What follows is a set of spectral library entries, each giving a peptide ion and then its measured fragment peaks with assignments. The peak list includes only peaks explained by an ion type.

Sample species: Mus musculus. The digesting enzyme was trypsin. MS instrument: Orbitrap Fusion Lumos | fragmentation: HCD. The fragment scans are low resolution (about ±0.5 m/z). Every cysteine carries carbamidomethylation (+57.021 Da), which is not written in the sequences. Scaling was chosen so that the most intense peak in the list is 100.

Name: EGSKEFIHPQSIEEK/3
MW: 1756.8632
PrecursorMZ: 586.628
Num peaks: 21
110.12 15 immonium H
129.12 15 y1-H2O
147.15 15 y1
258.17 9 y2-H2O
276.18 12 y2
405.13 5 y3
415.80 25 y7 2+
543.68 14 y14 3+
568.30 18 b10-H2O 2+
577.62 25 b10 2+
580.87 100 precursor-H2O 3+
733.06 12 b13-H2O 2+ or y6
742.04 13 b13 2+
773.29 8 b7-H2O
791.37 6 b7
830.37 23 y7
831.34 9 y7 M+1
910.39 8 b8-H2O
911.38 5 b8-H2O M+1
928.41 7 b8
929.43 4 b8 M+1
How sure: almost certain, 99%

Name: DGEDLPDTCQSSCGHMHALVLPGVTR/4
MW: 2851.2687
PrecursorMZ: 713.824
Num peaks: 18
145.07 2 a2
173.07 6 b2
284.14 4 b3-H2O
302.11 7 b3
399.11 4 b4-H2O
417.08 14 b4
418.15 3 b4 M+1
529.32 16 y5
642.37 6 y6
643.39 2 y6 M+1
694.46 2 y13 2+
741.38 6 y7
775.33 100 y21 3+ or b21 3+
854.52 6 y8
855.56 2 y8 M+1
861.62 18 y16 2+
925.60 10 y9
926.52 5 y9 M+1
How sure: almost certain, 99%

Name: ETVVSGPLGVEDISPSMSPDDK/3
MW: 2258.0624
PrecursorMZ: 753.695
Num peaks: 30
129.14 13 y1-H2O
147.14 100 y1
203.11 20 a2
231.11 4 b2
262.08 6 y2
312.12 11 b3-H2O
330.16 9 b3
411.23 4 b4-H2O
429.21 4 b4
438.85 23 y8 2+
456.21 3 y4-H2O
474.18 17 y4
475.12 5 y4 M+1
498.26 4 b5-H2O
555.20 2 b6-H2O
561.27 12 y5
562.29 5 y5 M+1
573.35 3 b6
692.24 6 y6
779.30 11 y7
780.31 4 y7 M+1
783.35 4 b8
840.36 8 b9
841.39 4 b9 M+1
858.35 3 y8-H2O
876.30 39 y8
877.31 22 y8 M+1
939.46 3 b10
963.35 19 y9
964.28 12 y9 M+1
How sure: almost certain, 99%

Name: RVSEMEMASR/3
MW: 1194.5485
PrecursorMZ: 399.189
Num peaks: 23
104.10 48 immonium M
129.12 46 a1
158.10 14 y1-NH3
175.14 40 y1
245.14 14 y2-NH3
262.12 19 y2
315.19 9 a3 or y3-H2O
333.22 58 y3
343.24 14 b3
432.22 14 b7 2+
444.21 28 a4
446.21 8 y4-H2O
464.18 67 y4
465.17 23 y4 M+1
472.23 100 b4
473.23 29 b4 M+1
593.18 40 y5
594.28 13 y5 M+1
603.27 39 b5
604.24 18 b5 M+1
714.31 10 b6-H2O
732.30 31 b6
733.31 11 b6 M+1
How sure: almost certain, 99%